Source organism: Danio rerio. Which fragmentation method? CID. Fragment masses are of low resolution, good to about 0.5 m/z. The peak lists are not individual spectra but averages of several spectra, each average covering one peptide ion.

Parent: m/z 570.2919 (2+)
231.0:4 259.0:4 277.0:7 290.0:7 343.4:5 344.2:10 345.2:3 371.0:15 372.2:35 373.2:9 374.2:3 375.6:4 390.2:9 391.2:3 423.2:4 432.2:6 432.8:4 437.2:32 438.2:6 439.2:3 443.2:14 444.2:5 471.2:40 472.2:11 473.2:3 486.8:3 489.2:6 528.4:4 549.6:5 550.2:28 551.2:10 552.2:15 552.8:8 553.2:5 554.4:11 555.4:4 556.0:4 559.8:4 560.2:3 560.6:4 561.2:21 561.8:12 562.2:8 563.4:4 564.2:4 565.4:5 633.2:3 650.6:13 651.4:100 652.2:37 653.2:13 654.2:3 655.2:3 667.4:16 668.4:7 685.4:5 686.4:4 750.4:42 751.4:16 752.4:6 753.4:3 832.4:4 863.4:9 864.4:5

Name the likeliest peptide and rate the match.
EFIVTIM(+15.99)DR
Confidence: confident, 99%

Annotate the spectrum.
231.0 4 ?
259.0 4 ?
277.0 7 ?
290.0 7 ?
343.4 5 ?
344.2 10 ?
345.2 3 ?
371.0 15 ?
372.2 35 b3-H2O
373.2 9 b3-H2O 13C
374.2 3 ?
375.6 4 ?
390.2 9 b3
391.2 3 b3 13C
423.2 4 ?
432.2 6 ?
432.8 4 ?
437.2 32 y3
438.2 6 y3 13C
439.2 3 ?
443.2 14 ?
444.2 5 ?
471.2 40 b4-H2O
472.2 11 b4-H2O 13C
473.2 3 ?
486.8 3 ?
489.2 6 b4
528.4 4 ?
549.6 5 ?
550.2 28 y4
551.2 10 y4 13C
552.2 15 ?
552.8 8 ?
553.2 5 ?
554.4 11 ?
555.4 4 ?
556.0 4 ?
559.8 4 ?
560.2 3 ?
560.6 4 ?
561.2 21 precursor-H2O++
561.8 12 ?
562.2 8 ?
563.4 4 ?
564.2 4 ?
565.4 5 ?
633.2 3 ?
650.6 13 ?
651.4 100 y5
652.2 37 ?
653.2 13 ?
654.2 3 ?
655.2 3 ?
667.4 16 ?
668.4 7 ?
685.4 5 b6-H2O
686.4 4 ?
750.4 42 y6
751.4 16 y6 13C
752.4 6 ?
753.4 3 ?
832.4 4 b7-H2O
863.4 9 y7
864.4 5 y7 13C

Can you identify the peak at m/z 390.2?
Peak m/z 390.2 -> b3: the first 3 residues (EFI), charge 1+.

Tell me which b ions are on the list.
b3 and b4.

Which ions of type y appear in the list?
y3, y4, y5, y6 and y7.